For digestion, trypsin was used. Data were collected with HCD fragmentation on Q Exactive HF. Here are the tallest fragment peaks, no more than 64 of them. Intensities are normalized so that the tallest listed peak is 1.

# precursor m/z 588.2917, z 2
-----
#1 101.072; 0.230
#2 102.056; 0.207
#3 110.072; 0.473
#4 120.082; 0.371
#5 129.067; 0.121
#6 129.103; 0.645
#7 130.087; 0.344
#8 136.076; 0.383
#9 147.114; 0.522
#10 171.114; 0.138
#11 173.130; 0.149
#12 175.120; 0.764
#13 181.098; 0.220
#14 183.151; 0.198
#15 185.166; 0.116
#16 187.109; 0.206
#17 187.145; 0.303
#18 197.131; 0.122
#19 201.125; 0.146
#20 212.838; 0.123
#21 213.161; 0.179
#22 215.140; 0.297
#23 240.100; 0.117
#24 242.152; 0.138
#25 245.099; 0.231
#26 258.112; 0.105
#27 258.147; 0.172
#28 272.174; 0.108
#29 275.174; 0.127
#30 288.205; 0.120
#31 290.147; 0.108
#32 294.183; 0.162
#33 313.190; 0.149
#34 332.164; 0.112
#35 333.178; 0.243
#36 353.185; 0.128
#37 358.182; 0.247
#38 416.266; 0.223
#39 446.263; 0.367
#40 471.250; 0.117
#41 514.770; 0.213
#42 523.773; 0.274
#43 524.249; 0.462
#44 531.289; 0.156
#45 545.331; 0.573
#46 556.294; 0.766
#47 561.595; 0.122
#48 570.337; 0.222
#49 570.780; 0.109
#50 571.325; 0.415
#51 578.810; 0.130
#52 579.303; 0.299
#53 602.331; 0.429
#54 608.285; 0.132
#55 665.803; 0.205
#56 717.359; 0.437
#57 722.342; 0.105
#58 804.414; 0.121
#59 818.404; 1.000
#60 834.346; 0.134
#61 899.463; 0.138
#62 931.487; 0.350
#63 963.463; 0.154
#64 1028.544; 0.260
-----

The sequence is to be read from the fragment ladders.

The uncharged mass of the precursor at m/z 588.2917 (2+) is 1174.569 Da.

y series | from C-terminus | start H2O + H+ (19.018):
y1 175.120: +156.102 = R
y2 288.205: +113.085 = L/I
y3 416.266: +128.061 = Q
y4 531.289: +115.023 = D
y5 602.331: +71.042 = A
y6 717.359: +115.028 = D
y7 818.404: +101.045 = T
y8 931.487: +113.083 = L/I
y9 1028.544: +97.057 = P
The last y ion falls 147.03 short of MH+, which corresponds to M(+15.99)

Start at 1.007 (a proton) and follow the b series from the N-terminus:
b2 245.099: +244.092 = a gap consistent with M(+15.99) + P
b3 358.182: +113.083 = L/I

Peptide match M[Oxidation]PITDADQIR; calc. mass 1174.565 Da. The steps do not tell L from I, so the letters chosen there are not shown by the ladders.

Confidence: 0.99
Identified fragments: 101.07: Imm-Q | 175.12: y1 | 181.10: b2-CH4SO | 245.10: b2 | 288.21: y2 | 294.18: b3-CH4SO | 358.18: b3 | 416.27: y3 | 514.77: y9++ | 531.29: y4 | 556.29: prec-CH4SO++ | 602.33: y5 | 717.36: y6 | 818.40: y7 | 931.49: y8 | 1028.54: y9